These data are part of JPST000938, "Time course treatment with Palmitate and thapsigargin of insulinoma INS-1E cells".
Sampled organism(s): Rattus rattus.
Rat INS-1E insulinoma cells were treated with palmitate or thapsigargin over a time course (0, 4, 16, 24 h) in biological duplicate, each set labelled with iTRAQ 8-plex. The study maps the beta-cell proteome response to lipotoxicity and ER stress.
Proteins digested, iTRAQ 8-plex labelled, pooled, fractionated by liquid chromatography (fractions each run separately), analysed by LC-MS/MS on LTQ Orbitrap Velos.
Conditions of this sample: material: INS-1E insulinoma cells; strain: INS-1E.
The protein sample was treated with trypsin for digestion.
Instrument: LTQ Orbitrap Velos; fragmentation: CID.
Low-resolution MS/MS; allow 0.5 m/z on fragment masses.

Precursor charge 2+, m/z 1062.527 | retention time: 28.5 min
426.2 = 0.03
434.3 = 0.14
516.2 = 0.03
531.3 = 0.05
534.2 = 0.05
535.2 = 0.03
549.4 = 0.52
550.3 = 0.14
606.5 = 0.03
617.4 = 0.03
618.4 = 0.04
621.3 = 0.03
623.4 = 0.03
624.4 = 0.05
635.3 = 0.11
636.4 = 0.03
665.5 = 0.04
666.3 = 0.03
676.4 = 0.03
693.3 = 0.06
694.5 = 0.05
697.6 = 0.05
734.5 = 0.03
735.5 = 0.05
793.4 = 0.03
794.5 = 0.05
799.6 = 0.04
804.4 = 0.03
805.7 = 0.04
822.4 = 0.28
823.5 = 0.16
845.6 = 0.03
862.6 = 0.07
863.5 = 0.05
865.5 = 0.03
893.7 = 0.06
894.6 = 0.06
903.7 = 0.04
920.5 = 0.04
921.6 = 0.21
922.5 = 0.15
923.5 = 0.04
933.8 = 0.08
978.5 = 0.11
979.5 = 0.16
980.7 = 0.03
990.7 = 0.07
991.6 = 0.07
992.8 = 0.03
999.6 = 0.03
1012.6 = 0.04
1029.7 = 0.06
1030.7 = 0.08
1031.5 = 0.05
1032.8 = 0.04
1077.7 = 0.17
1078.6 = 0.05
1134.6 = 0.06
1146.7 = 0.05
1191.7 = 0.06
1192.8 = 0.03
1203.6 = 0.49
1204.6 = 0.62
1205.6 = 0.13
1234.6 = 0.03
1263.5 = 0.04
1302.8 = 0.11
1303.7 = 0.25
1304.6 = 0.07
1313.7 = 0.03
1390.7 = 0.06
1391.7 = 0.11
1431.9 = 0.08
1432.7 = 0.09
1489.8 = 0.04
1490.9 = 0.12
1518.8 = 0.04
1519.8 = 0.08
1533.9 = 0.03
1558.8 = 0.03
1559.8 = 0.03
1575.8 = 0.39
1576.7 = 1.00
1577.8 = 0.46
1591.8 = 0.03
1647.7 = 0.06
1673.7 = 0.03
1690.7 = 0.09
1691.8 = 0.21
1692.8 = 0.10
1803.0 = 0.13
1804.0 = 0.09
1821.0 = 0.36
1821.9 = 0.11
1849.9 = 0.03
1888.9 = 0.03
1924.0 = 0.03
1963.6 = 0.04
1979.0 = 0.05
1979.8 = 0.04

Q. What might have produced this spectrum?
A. [iTRAQ8plex]-EDGSEVGVGGAQVTGSNTR - confident, 99%

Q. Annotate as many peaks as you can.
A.
534.2  y5
635.3  y6 +T
734.5  y7 +V
862.6  y8 +Q
990.7  y10 +GA
1146.7  y12 +VG
1203.6  y13 +G
1302.8  y14 +V
1431.9  y15 +E
1518.8  y16 +S
1575.8  y17 +G
1690.7  y18 +D
434.3  b1 +[iTRAQ8plex]-E
549.4  b2 +D
606.5  b3 +G
693.3  b4 +S
822.4  b5 +E
921.6  b6 +V
978.5  b7 +G
1077.7  b8 +V
1134.6  b9 +G
1191.7  b10 +G
1390.7  b12 +AQ
1489.8  b13 +V
516.2  y5-H2O
617.4  y6-H2O
618.4  y6-NH3
1558.8  y17-NH3
1673.7  y18-NH3
531.3  b2-H2O
804.4  b5-H2O
665.5  a4
794.5  a5
550.3  b2 M+1
636.4  y6 M+1
823.5  b5 M+1
863.5  y8 M+1
922.5  b6 M+1
1078.6  b8 M+1
1192.8  b10 M+1
1559.8  y17-NH3 M+1

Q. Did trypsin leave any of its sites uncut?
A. Missed cleavages: none.

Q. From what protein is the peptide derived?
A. Cullin-3 (Cul3, B5DF89, Rattus norvegicus), residues 570 to 588.

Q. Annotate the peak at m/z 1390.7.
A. Assignment for m/z 1390.7: b12, i.e. the first 12 residues (EDGSEVGVGGAQ), charge 1+.

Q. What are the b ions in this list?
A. b1, b2, b3, b4, b5, b6, b7, b8, b9, b10, b12 and b13.